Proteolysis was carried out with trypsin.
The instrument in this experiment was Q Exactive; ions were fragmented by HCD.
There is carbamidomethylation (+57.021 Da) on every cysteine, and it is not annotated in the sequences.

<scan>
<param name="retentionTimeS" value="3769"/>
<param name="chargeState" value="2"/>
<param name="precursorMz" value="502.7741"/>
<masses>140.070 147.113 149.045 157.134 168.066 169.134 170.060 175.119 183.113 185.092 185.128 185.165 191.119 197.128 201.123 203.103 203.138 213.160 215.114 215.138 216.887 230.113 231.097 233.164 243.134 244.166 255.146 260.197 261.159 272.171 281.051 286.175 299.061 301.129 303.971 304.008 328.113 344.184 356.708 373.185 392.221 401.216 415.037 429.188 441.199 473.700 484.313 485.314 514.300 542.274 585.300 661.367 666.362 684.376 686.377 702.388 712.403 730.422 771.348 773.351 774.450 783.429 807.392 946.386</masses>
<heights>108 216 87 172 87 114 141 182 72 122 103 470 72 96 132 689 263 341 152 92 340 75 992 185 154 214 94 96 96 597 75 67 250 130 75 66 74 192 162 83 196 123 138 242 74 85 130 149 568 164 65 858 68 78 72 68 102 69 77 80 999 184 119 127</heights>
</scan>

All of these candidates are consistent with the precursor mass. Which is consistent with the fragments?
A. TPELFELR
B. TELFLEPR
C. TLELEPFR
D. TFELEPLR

Answer: B (TELFLEPR).

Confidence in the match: 99%
What each peak is: 175.119: y1; 203.103: a2; 215.138: EL-CO internal; 231.097: b2; 233.164: LF-CO internal; 243.134: EL internal; 255.146: y2-NH3; 261.159: LF internal; 272.171: y2; 344.184: b3; 401.216: y3; 514.300: y4; 661.367: y5; 774.450: y6